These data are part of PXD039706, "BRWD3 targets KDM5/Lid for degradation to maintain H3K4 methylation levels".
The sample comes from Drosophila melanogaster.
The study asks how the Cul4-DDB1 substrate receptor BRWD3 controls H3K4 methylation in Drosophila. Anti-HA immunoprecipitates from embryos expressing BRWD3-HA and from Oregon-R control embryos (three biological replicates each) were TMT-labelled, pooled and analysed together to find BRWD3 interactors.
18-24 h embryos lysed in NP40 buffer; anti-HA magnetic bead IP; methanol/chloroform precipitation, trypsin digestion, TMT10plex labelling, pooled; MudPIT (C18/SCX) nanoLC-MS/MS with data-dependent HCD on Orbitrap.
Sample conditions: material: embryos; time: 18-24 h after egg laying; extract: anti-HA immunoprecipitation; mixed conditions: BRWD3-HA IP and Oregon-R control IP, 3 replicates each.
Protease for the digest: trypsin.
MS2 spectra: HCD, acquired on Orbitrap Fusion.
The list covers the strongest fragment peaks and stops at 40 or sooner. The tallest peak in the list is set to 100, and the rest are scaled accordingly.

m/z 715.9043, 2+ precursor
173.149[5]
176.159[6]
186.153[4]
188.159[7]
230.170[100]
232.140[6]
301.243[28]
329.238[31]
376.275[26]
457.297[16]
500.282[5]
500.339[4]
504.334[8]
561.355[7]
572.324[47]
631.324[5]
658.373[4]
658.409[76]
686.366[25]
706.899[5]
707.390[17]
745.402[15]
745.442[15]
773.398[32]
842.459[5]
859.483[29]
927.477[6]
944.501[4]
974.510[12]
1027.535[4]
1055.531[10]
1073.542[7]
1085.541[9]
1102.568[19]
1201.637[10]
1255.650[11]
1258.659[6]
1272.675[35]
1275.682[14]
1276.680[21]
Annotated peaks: whole tag at 230.170, y4 at 658.409, b3 at 572.324, b5 at 773.398, b1 at 329.238, y6 at 859.483, a1 at 301.243, y1 at 376.275, b4 at 686.366, y8 at 1102.568, p-NH3++ at 707.390, b2 at 457.297, a5 at 745.402, y5 at 745.442, y7 at 974.510, b8 at 1055.531, y8-NH3 at 1085.541, y2 at 504.334, y3 at 561.355, b7 at 927.477, y6-NH3 at 842.459, p-H2O++ at 706.899, a8 at 1027.535, a4 at 658.373
ID: [TMT6plex]-VQDNSPGQK[TMT6plex]
Probability correct: 99%
Modified residues: a TMT 6/10/11-plex tag on the N-terminus and a TMT 6/10/11-plex tag on K9
Calculated monoisotopic mass: 1429.7931 Da
Precursor mass error: +0.7 ppm
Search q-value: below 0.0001
Measured neutral mass: 1429.794 Da
Order not fixed by the main ion series: none